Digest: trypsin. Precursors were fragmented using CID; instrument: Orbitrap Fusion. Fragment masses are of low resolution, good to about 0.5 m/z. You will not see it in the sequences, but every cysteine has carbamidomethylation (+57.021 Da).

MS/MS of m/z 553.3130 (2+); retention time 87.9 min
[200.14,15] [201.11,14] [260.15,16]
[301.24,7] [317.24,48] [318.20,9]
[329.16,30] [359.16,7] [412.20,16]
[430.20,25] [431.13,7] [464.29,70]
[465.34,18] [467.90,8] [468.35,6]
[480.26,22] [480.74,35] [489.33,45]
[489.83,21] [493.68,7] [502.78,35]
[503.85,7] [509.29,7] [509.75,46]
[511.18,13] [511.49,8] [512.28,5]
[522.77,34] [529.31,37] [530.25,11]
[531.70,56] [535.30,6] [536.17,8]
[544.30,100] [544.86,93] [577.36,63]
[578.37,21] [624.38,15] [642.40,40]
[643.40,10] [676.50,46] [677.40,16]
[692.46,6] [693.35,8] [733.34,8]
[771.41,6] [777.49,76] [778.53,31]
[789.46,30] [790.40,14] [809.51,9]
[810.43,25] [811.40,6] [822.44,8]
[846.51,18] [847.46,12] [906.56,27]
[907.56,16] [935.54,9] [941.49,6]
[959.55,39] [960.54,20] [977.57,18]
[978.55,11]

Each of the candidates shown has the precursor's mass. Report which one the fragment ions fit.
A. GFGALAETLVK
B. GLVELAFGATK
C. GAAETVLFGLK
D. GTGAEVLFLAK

C

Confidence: secure, 99%
Annotation: 260.15 -> y2 +LK | 317.24 -> y3 +G | 464.29 -> y4 +F | 577.36 -> y5 +L | 676.50 -> y6 +V | 777.49 -> y7 +T | 906.56 -> y8 +E | 977.57 -> y9 +A | 489.33 -> y9++ | 200.14 -> b3 +GAA | 329.16 -> b4 +E | 430.20 -> b5 +T | 529.31 -> b6 +V | 642.40 -> b7 +L | 789.46 -> b8 +F | 846.51 -> b9 +G | 959.55 -> b10 +L | 412.20 -> b5-H2O | 624.38 -> b7-H2O | 771.41 -> b8-H2O | 941.49 -> b10-H2O | 301.24 -> a4 | 544.30 -> precursor-H2O++ | 431.13 -> b5 isotope | 465.34 -> y4 isotope | 530.25 -> b6 isotope | 578.37 -> y5 isotope | 643.40 -> b7 isotope | 677.40 -> y6 isotope | 778.53 -> y7 isotope | 790.40 -> b8 isotope | 847.46 -> b9 isotope | 907.56 -> y8 isotope | 978.55 -> y9 isotope